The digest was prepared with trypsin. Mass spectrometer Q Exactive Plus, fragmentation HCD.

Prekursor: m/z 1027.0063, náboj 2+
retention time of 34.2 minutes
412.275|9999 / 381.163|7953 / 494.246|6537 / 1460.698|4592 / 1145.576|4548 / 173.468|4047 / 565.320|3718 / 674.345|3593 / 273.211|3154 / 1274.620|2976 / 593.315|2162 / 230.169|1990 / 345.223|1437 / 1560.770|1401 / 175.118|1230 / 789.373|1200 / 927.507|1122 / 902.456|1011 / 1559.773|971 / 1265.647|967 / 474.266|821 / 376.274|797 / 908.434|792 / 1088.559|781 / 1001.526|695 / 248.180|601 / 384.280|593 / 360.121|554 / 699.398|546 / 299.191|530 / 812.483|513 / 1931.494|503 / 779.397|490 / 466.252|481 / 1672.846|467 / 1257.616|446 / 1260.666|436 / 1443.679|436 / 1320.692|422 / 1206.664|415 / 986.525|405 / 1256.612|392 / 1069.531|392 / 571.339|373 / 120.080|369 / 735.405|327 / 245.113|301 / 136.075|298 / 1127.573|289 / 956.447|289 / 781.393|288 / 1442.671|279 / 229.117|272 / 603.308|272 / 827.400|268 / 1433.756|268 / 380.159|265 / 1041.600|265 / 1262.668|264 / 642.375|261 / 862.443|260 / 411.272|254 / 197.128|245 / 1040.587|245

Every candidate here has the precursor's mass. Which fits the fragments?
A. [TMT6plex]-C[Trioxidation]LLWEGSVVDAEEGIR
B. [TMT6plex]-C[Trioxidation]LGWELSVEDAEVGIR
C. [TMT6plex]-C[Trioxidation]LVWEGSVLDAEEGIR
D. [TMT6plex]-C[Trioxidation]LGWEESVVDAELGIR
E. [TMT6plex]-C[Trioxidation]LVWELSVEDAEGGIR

C
Matched b and y fragment ions: 10 for A, 6 for B, 19 for C, 6 for D and 12 for E.

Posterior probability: 0.90
Ions assigned:
  175.118 y(1)
  345.223 y(3)
  474.266 y(4)
  603.308 y(5)
  674.345 y(6)
  789.373 y(7)
  902.456 y(8)
  1001.526 y(9)
  1088.559 y(10)
  1145.576 y(11)
  1274.620 y(12)
  1460.698 y(13)
  1559.773 y(14)
  1672.846 y(15)
  381.163 b(1)
  494.246 b(2)
  593.315 b(3)
  779.397 b(4)
  908.434 b(5)
  1127.573 y(11)-18
  1256.612 y(12)-18
  1443.679 y(13)-17
  466.252 a(2)
  565.320 a(3)
  229.117 internal LD
  230.169 tag ion
  1257.616 y(12)-18 iso1
  1560.770 y(14) iso1